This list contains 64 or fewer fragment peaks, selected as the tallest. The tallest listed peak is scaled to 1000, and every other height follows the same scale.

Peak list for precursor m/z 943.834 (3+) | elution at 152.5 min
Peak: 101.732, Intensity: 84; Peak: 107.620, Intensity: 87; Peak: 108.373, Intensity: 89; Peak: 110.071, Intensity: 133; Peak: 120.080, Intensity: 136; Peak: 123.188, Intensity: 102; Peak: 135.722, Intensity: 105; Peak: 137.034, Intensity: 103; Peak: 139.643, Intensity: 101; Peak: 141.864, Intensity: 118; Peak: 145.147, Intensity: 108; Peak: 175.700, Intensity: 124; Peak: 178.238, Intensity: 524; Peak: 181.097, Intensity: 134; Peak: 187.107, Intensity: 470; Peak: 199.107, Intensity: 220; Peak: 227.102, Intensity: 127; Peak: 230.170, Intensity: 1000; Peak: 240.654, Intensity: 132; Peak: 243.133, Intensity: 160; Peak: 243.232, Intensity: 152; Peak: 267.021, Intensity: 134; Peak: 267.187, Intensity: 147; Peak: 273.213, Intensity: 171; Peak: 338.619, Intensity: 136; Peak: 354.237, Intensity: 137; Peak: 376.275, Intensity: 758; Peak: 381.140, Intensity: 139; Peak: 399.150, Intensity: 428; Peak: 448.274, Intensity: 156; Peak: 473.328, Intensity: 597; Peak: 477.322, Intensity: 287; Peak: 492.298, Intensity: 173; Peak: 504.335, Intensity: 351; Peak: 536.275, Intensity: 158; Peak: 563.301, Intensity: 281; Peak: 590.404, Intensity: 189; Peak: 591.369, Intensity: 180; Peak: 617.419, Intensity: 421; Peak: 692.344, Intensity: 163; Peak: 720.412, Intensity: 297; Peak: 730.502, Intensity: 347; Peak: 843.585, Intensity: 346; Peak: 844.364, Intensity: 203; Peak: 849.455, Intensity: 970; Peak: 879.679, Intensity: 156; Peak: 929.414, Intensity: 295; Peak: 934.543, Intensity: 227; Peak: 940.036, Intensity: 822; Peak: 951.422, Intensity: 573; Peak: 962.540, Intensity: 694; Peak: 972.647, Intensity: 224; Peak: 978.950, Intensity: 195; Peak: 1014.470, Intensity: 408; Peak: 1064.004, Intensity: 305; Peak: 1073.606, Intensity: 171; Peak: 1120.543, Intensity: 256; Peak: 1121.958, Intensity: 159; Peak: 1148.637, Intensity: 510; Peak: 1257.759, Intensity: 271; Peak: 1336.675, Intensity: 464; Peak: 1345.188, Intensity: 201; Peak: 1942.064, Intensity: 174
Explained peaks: 120.080 (imm(F)) | 230.170 (whole tag) | 273.213 (a1) | 376.275 (y1) | 448.274 (b2) | 477.322 (y2) | 563.301 (b3) | 590.404 (y3) | 692.344 (b4) | 844.364 (b13++) | 929.414 (b15++) | 940.036 (y15++) | 951.422 (b7) | 978.950 (b16++) | 1014.470 (b17++) | 1064.004 (b18++) | 1120.543 (b19++)
Top hit: [TMT6plex]-AFDESGDGYC[Carbamidomethyl]RAEAVVAVLLTK[TMT6plex]
Match probability: 99%
Mods: a TMT 6/10/11-plex tag on the N-terminus, carbamidomethylation on C10 and a TMT 6/10/11-plex tag on K22 | Chemical formula: C119[13C]8H203N29[15N]2O39S | Calculated mass: 2828.4784 Da | Explained intensity: 35% | Cleavages seen: 12 of 21 | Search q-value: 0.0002 | Protein: Fatty acid synthase (FASN, A0ABI7YDG3) | Protein positions: 367-388 | Protein's organism: Felis catus | Measured neutral mass: 2828.480 Da | Order not fixed by the main ion series: A1-F2, S5-D7, G8-E13, A14-V15

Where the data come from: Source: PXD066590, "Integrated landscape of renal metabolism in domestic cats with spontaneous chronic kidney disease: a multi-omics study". The sample under study is from Felis catus. Recorded for this sample: material: kidney medulla. Digested with trypsin. The instrument used was Orbitrap Fusion Lumos.